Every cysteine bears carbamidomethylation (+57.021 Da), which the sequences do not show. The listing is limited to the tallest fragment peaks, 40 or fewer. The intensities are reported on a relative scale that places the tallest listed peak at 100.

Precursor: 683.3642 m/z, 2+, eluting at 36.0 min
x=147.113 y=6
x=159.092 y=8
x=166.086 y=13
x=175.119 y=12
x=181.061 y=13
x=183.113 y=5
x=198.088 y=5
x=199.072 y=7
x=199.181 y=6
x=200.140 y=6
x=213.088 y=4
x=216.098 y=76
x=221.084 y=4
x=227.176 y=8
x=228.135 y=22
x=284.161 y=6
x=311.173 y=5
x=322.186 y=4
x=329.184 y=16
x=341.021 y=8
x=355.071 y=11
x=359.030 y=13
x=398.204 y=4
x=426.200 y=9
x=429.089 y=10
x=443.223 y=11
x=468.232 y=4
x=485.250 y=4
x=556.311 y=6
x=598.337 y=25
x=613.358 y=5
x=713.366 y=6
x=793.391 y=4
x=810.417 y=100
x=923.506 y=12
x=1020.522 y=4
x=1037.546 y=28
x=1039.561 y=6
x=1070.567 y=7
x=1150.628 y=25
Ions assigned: 175.119: y1, 322.186: y2, 485.250: y3, 598.337: y4, 713.366: y5, 810.417: y6, 923.506: y7, 1037.546: y8, 1150.628: y9, 216.098: b2, 329.184: b3, 443.223: b4, 556.311: b5, 468.232: y3-NH3, 793.391: y6-NH3, 1020.522: y8-NH3, 198.088: b2-H2O, 199.072: b2-NH3, 311.173: b3-H2O, 426.200: b4-NH3, 200.140: int(LN-CO), 213.088: int(PD), 228.135: int(LN)
Candidate: SQLNIPDIYFR 99%
Elemental formula: C63H96N16O18; Monoisotopic mass: 1364.7089 Da; Mass error: +3.7 ppm; Matched intensity: 75%; Cleavages seen: 9 of 10; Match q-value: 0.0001; Order not fixed by the main ion series: S1-Q2

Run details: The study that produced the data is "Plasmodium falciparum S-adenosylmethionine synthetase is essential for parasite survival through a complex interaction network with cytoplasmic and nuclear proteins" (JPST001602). Conditions of this sample: organism: Plasmodium falciparum; strain: NF54; extract: streptavidin pull-down of biotinylated proteins; method: nanoLC-MS/MS Orbitrap Exploris 480 DDA positive mode. The digesting enzyme was trypsin. Note that fragmentation was by HCD.